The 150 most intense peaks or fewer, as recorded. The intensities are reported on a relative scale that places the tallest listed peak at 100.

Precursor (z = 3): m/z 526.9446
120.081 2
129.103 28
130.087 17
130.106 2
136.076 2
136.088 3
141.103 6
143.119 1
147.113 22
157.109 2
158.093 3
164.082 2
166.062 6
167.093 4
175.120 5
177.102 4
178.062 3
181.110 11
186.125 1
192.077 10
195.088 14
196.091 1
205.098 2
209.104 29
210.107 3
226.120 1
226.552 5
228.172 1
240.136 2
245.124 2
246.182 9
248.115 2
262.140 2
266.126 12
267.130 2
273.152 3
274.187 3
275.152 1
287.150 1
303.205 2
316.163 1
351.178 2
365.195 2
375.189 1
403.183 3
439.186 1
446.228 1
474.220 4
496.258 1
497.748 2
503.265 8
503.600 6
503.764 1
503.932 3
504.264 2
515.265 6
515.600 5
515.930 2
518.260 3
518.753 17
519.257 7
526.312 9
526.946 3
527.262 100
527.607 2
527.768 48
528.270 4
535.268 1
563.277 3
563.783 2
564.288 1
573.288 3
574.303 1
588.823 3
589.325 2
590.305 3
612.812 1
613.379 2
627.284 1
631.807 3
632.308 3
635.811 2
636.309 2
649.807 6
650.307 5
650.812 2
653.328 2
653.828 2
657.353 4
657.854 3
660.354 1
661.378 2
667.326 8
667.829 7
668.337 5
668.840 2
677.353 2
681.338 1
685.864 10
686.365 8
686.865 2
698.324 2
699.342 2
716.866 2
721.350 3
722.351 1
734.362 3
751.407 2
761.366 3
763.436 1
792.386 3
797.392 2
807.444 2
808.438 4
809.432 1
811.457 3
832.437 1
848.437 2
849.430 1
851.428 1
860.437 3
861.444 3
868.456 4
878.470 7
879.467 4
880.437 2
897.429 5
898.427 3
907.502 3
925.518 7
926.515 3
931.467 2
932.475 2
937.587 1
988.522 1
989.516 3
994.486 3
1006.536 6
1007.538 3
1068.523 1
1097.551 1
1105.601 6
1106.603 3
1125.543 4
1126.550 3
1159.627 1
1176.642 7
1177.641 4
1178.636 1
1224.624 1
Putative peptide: AHGHAVQAFREEVK (prob. 0.99)
Elemental formula: C69H107N23O20
Theoretical neutral mass: 1577.8063 Da
Mass error: +3.6 ppm
Explained intensity: 42%
Protein match: Beta-glucosidase (Ferpe_0040, H9U9K9)
Protein positions: 200-213
Species: Fervidobacterium pennivorans
Marked peaks: 209.10 (b2), 129.10 (y1-18), 147.11 (y1), 130.09 (y1-17), 195.09 (int(HG)), 266.13 (b3), 181.11 (a2), 685.86 (y12^2), 246.18 (y2), 686.37 (y12^2 13C), 503.27 (y13^3), 667.33 (b12^2), 667.83 (b12^2 13C), 1176.64 (y10), 878.47 (y7), 503.60 (y13^3 13C), 1006.54 (y8), 1105.60 (y9), 668.34 (b12^2 13C2), 1177.64 (y10 13C), 879.47 (y7 13C), 474.22 (b5), 657.35 (y11^2), 167.09 (int(HG-28)), 1007.54 (y8 13C), 210.11 (b2 13C), 573.29 (b6), 526.95 (p^3), 989.52 (y8-17), 403.18 (b4), 1106.60 (y9 13C), 657.85 (y11^2 13C), 503.93 (y13^3 13C2), 588.82 (y10^2), 504.26 (y13^3 13C3), 807.44 (y6), 668.84 (b12^2 13C3), 686.87 (y12^2 13C2), 248.12 (b3-18), 716.87 (b13^2), 130.11 (y1-18 13C), 365.20 (int(GHAV)), 120.08 (Imm-F), 589.33 (y10^2 13C), 677.35 (y12-17^2), 267.13 (b3 13C), 351.18 (b7^2), 228.17 (y2-18), 1178.64 (y10 13C2), 375.19 (a4), 988.52 (y8-18), 446.23 (a5), 287.15 (b6^2), 196.09 (int(HG) 13C)

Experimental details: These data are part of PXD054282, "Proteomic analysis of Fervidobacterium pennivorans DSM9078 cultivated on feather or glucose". organism=Fervidobacterium pennivorans DSM 9078. The study asks which enzymes the thermophilic anaerobe Fervidobacterium pennivorans DSM 9078 uses to degrade chicken feather keratin. Cells were grown with feather or glucose as the sole carbon source, and both the cellular proteome and the exoproteome were analysed by label-free shotgun proteomics. Conditions of this sample: strain: DSM 9078; genome: CP003260. Digest: trypsin. Data were collected on Orbitrap Exploris 480.